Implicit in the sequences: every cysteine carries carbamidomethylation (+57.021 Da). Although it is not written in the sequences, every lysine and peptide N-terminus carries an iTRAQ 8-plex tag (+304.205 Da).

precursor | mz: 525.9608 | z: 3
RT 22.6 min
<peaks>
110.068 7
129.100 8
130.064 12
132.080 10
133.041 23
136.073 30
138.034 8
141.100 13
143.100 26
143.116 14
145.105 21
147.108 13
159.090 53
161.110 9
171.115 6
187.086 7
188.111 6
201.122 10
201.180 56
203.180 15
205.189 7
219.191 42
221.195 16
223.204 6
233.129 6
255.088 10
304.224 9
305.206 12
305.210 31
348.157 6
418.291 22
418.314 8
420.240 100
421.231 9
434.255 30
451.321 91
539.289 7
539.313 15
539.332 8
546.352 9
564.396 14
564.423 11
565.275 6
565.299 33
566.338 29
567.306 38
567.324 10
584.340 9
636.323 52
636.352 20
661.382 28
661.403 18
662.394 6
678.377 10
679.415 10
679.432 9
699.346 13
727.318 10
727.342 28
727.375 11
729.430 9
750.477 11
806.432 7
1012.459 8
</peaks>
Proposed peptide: DFCVADLK, probability 0.99
PTMs: only the fixed ones
Elemental formula: C56[13C]14H114N16[15N]2O20S
Matched intensity: 28%
Cleavages seen: 7 of 7
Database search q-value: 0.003
Neutral mass: 1574.861 Da
Cleavage: one end was not made by the enzyme
Matched peaks: {"420.240": "b(1)+", "451.321": "y(1)+", "567.306": "b(2)+", "727.342": "b(3)+", "539.313": "a(2)+", "564.396": "y(2)+", "699.346": "a(3)+", "750.477": "y(4)+", "679.432": "y(3)+", "1012.459": "b(6)+", "662.394": "y(3)-NH3+"}

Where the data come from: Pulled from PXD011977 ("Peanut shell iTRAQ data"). organism=Arachis hypogaea. Sample details: run type: fraction series; material: shell; extract: high-pH reversed-phase peptide fraction; itraq channels: mixed treatment conditions. Protease used: trypsin. For these measurements the instrument was TripleTOF 5600.